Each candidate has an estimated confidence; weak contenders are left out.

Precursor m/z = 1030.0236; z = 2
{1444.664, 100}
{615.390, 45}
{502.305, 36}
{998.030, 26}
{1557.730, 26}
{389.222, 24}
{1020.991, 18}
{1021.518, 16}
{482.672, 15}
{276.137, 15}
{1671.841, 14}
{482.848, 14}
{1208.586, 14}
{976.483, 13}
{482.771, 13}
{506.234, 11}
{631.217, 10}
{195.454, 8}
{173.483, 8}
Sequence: M[+15.9949]KIILPDGSVQEAEDELR (about even, 60%) or something else (about even, 40%)
Neutral mass: 2058.033 Da
Matched peaks: 276.137 b2; 389.222 b3; 502.305 b4; 615.390 b5; 1444.664 y13; 1557.730 y14

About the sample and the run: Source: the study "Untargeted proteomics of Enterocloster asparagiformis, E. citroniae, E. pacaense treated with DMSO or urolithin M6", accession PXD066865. The sample: material: cell lysate; treatment: vehicle (DMSO); time: 4 h. Proteins were subjected to digestion with trypsin. Acquisition instrument: Orbitrap Fusion.